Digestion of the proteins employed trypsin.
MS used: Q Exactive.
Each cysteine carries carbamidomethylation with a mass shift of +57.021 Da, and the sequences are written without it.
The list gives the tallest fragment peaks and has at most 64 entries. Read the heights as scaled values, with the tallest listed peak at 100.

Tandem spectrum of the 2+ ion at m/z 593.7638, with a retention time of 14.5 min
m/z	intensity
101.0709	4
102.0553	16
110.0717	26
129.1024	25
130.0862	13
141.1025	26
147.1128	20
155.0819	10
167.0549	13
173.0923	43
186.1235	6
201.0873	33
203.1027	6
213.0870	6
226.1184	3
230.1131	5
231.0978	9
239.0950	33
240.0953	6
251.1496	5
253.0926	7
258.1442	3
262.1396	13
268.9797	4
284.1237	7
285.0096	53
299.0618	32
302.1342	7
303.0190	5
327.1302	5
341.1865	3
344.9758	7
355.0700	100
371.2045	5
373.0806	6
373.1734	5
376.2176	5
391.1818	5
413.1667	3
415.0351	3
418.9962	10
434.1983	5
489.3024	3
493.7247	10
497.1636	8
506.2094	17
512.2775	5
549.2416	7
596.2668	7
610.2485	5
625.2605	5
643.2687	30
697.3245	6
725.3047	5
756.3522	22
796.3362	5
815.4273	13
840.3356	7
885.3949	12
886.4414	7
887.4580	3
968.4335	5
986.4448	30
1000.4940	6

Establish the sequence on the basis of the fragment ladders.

The precursor has m/z 593.7638 and charge 2+, which gives a neutral mass of 1185.513 Da.

y ladder, starting at 19.018 for water plus a proton, read from the C-terminus:
y1 147.1128: +128.0950 = K
y2 262.1396: +115.0268 = D
y3 391.1818: +129.0422 = E
y4 506.2094: +115.0276 = D
y5 643.2687: +137.0593 = H
y6 756.3522: +113.0835 = L/I
y7 885.3949: +129.0427 = perhaps E
y8 986.4448: +101.0499 = T
Taking the last y ion from MH+ leaves 200.08 = possibly A + E

b fragments, read from the N-terminus, starting with one proton (1.007):
b2 201.0873: +200.0800 = possibly A + E
b3 302.1342: +101.0469 = T

So far the sequence reads [200.0800 Da]T[129.0427 Da]LHDEDK, with masses in place of the unread parts. I and L are not distinguished.

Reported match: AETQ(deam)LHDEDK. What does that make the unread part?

200.0800: AE, 200.080 by calculation
129.0427: Q(deam), 129.043 by calculation
The peptide's calculated mass is 1185.515 Da.

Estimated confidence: 99%
Peak assignments: y1 = 147.11; y2 = 262.14; y3 = 391.18; y4 = 506.21; y5 = 643.27; y6 = 756.35; y7 = 885.39; y8 = 986.44; y8++ = 493.72; b2 = 201.09; b3 = 302.13; y1-H2O = 129.10; y1-NH3 = 130.09; y3-H2O = 373.17; y5-H2O = 625.26; y7-H2O++ = 434.20; y8-H2O = 968.43; y9-H2O++ = 549.24; b3-H2O = 284.12; b4-H2O = 413.17; a2 = 173.09; internal-HDED = 497.16; E immonium = 102.06; H immonium = 110.07